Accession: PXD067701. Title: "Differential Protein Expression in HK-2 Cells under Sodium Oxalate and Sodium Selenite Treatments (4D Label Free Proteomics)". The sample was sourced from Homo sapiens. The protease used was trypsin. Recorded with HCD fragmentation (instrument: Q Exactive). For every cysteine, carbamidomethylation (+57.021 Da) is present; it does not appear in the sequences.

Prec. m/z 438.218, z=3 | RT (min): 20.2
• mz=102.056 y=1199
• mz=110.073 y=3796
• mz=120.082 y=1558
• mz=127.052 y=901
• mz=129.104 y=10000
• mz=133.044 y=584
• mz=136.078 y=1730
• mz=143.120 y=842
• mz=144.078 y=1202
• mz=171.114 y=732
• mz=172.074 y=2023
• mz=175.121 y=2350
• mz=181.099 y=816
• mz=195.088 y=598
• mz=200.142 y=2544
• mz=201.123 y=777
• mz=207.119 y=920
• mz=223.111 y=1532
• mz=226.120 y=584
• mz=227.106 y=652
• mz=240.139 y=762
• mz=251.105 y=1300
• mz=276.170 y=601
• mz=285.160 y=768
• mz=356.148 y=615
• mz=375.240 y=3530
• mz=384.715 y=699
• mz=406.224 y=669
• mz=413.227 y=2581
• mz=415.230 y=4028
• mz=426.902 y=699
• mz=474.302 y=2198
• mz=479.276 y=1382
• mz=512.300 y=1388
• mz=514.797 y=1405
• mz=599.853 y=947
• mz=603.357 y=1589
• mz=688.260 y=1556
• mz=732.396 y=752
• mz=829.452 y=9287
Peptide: HGAFCDLVHTR, probability 99%
Modifications: only the fixed ones
Formula: C56H85N19O16S
Theoretical neutral mass: 1311.6142 Da
Cleavages seen: 6 of 10
Organism: Homo sapiens
Measured neutral mass: 1311.632 Da
Termini: one end was not made by the enzyme
Fragment ions:
• mz=102.056 y=1199 ann=unassigned
• mz=110.073 y=3796 ann=H immonium
• mz=120.082 y=1558 ann=F immonium
• mz=127.052 y=901 ann=unassigned
• mz=129.104 y=10000 ann=unassigned
• mz=133.044 y=584 ann=C(cam) immonium
• mz=136.078 y=1730 ann=unassigned
• mz=143.120 y=842 ann=unassigned
• mz=144.078 y=1202 ann=unassigned
• mz=171.114 y=732 ann=unassigned
• mz=172.074 y=2023 ann=unassigned
• mz=175.121 y=2350 ann=y1
• mz=181.099 y=816 ann=unassigned
• mz=195.088 y=598 ann=b2
• mz=200.142 y=2544 ann=unassigned
• mz=201.123 y=777 ann=unassigned
• mz=207.119 y=920 ann=y3^2
• mz=223.111 y=1532 ann=unassigned
• mz=226.120 y=584 ann=unassigned
• mz=227.106 y=652 ann=unassigned
• mz=240.139 y=762 ann=unassigned
• mz=251.105 y=1300 ann=unassigned
• mz=276.170 y=601 ann=y2
• mz=285.160 y=768 ann=unassigned
• mz=356.148 y=615 ann=unassigned
• mz=375.240 y=3530 ann=unassigned
• mz=384.715 y=699 ann=unassigned
• mz=406.224 y=669 ann=unassigned
• mz=413.227 y=2581 ann=y3
• mz=415.230 y=4028 ann=unassigned
• mz=426.902 y=699 ann=unassigned
• mz=474.302 y=2198 ann=unassigned
• mz=479.276 y=1382 ann=unassigned
• mz=512.300 y=1388 ann=y4
• mz=514.797 y=1405 ann=unassigned
• mz=599.853 y=947 ann=unassigned
• mz=603.357 y=1589 ann=unassigned
• mz=688.260 y=1556 ann=b6
• mz=732.396 y=752 ann=unassigned
• mz=829.452 y=9287 ann=unassigned